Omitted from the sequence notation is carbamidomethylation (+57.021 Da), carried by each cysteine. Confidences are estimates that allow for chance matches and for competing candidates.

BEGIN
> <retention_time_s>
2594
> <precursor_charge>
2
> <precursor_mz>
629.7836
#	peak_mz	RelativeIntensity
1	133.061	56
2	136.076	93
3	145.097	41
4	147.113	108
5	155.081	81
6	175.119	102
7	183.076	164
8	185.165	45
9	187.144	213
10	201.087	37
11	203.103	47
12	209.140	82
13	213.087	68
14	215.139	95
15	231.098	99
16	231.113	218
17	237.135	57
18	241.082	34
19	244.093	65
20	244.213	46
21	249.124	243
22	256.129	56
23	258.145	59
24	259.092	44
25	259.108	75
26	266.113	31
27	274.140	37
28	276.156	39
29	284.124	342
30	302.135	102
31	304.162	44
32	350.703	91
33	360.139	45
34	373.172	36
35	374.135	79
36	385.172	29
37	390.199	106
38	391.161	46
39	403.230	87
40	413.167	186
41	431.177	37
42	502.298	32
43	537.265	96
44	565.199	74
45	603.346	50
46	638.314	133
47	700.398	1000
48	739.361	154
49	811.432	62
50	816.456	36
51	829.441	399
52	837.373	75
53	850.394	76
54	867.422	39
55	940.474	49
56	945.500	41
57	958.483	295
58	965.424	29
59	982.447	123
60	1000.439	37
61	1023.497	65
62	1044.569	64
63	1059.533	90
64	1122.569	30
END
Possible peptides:
#1 EFDQTTFNEK, probability 0.99
Formula: C55H79N13O21
Calculated monoisotopic mass: 1257.5513 Da
Precursor error: +1.0 ppm
Explained intensity: 22%
Cleavages seen: 8 of 9
Protein: ADP-ribosylation factor, putative (EHI_194500, A0A8U0WPG3)
Order not shown by the fragments: E1-F2
Peaks accounted for:
y1: 147.113
a2: 249.124
y2-H2O: 258.145
b2-H2O: 259.108
y2: 276.156
y3-NH3: 373.172
b3-H2O: 374.135
y3: 390.199
FDQ internal: 391.161
y4: 537.265
y5: 638.314
y6: 739.361
y7-NH3: 850.394
y7: 867.422
y8-NH3: 965.424
y8: 982.447

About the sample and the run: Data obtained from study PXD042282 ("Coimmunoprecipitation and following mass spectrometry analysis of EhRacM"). The sample was obtained from Entamoeba histolytica HM-1:IMSS. Sample conditions: strain: HM-1:IMSS; material: trophozoites; genotype: HA-EhRacM overexpression; treatment: DSP crosslinking; medium: BIS medium; extract: anti-HA co-immunoprecipitation eluate. Protease used: trypsin. Tandem mass spectra were obtained on Orbitrap Fusion Lumos.